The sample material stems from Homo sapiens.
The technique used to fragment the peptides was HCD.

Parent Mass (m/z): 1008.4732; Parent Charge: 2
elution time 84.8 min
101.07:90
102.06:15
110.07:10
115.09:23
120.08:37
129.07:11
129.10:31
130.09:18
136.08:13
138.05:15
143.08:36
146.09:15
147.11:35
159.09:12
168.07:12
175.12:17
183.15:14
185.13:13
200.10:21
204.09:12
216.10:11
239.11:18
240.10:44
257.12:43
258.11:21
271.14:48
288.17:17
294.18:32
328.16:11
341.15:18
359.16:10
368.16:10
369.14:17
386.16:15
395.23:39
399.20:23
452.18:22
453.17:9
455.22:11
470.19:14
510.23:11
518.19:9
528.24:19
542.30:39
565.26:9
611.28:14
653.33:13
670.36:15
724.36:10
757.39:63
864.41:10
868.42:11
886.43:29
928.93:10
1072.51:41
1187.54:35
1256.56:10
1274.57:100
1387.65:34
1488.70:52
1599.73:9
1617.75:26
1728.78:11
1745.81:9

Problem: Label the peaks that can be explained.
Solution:
Imm-Q	101.07
Imm-E	102.06
a2	115.09
Imm-F	120.08
y1-H2O	129.10
y1-NH3	130.09
b2	143.08
y1	147.11
Imm-W	159.09
int AQ	200.10
int SQ	216.10
int QE-H2O	240.10
int QQ	257.12
int QE	258.11
b3	271.14
y2	294.18
int AQQ	328.16
int QQE-H2O	368.16
int QQE	386.16
y3	395.23
b4	399.20
b5-H2O	510.23
int SDWE	518.19
b5	528.24
y4	542.30
b6-H2O	611.28
y5-NH3	653.33
y5	670.36
b7-H2O	724.36
y6	757.39
y14-H2O^2+	864.41
y7-H2O	868.42
y7	886.43
y15-NH3^2+	928.93
y8	1072.51
y9	1187.54
y10-H2O	1256.56
y10	1274.57
y11	1387.65
y12	1488.70
y13-H2O	1599.73
y13	1617.75
y14-NH3	1728.78
y14	1745.81

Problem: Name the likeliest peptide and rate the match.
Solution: AAQQETLSDWESQFTFK (99%)

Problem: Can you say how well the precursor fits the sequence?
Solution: With a calculated m/z of 1008.4709, the error comes to +2.3 ppm.